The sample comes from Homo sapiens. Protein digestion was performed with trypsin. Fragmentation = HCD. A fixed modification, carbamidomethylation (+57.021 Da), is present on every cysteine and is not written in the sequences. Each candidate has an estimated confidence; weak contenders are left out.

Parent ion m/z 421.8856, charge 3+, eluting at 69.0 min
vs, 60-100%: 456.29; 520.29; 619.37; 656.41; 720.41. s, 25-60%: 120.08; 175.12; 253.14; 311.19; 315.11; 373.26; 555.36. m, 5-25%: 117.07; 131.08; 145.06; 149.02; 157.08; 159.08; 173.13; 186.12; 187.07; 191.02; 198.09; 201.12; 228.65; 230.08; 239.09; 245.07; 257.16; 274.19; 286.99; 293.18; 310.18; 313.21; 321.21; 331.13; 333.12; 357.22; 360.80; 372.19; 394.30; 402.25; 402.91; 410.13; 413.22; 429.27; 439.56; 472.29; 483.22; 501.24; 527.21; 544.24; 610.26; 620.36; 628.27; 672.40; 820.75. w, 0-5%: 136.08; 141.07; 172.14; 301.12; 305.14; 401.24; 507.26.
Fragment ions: 520.29: y4; 456.29: y4-CH4SO; 619.37: y5; 656.41: y6-CH4SO; 720.41: y6; 555.36: y5-CH4SO; 373.26: y3; 175.12: y1; 117.07: a2; 145.06: b2; 274.19: y2; 310.18: y5^2; 544.24: b6; 527.21: b6-NH3; 257.16: y2-NH3; 331.13: b4; 198.09: b3-H2O; 401.24: y7-H2O^2; 301.12: internal ADN
Candidates:
* GSADNVTVM[Oxidation]VVR (99%)
Formula: C51H90N16O19S; Mass error: +4.8 ppm; Species: Homo sapiens; Stretches of unproven order: G1-S2, A3-D4, N5-V6